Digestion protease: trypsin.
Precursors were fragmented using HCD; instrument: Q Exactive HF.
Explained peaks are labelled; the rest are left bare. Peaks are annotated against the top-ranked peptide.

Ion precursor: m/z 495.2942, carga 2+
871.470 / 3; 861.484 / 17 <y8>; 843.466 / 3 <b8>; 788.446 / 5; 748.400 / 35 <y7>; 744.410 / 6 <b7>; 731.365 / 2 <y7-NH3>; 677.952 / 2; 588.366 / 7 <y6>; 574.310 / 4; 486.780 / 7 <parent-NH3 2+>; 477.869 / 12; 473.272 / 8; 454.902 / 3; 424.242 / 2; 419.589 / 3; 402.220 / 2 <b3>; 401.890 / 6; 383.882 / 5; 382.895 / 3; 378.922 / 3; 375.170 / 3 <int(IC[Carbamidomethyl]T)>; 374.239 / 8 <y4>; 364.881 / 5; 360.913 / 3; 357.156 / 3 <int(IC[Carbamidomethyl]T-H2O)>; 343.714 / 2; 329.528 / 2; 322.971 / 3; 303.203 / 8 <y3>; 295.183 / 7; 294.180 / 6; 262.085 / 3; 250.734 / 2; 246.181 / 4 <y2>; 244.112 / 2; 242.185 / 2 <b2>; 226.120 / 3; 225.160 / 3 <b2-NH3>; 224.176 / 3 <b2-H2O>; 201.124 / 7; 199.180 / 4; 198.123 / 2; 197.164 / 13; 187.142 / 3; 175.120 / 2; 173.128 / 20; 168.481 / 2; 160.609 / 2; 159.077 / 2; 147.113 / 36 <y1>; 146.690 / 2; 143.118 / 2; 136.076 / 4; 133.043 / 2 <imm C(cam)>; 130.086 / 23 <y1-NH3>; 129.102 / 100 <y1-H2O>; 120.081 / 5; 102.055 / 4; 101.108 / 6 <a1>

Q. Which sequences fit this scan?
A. KIC[Carbamidomethyl]TLAGVK (99%)

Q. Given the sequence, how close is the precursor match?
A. The computed m/z is 495.2942; the error is therefore -0.1 ppm.

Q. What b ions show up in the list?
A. b2, b3, b7 and b8.

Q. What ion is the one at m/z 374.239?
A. The peak at m/z 374.239 comes from y4, that is, the last 4 residues (AGVK), charge 1+.